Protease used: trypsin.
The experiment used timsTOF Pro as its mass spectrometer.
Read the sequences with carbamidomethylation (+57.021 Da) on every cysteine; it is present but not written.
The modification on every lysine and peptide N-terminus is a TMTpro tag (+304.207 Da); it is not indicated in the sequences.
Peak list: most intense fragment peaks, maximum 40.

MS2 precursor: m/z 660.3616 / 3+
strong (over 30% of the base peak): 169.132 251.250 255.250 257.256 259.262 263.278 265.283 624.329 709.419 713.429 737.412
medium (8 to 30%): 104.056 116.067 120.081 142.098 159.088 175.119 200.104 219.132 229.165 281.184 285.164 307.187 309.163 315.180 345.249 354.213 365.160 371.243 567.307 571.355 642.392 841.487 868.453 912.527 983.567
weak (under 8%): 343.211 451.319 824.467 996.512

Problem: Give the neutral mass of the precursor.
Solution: Evaluating 3 × (m/z − 1.00728) gives 1978.063 Da.

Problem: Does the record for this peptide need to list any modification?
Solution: The answer is no.

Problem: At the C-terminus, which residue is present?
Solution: R (arginine).

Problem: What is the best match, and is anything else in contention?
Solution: FDGIMQAAQAASIPVR
Chance of being right: 0.99

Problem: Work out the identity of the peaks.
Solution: y1 (175.119) | y3 (371.243) | y5 (571.355) | y6 (642.392) | y7 (713.429) | y8 (841.487) | y9 (912.527) | y10 (983.567) | b2 (567.307) | b3 (624.329) | b4 (737.412) | b5 (868.453) | b6 (996.512) | y3-NH3 (354.213) | y8-NH3 (824.467) | a4 (709.419) | imm. F (120.081)

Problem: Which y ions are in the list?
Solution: y1, y3, y5, y6, y7, y8, y9 and y10.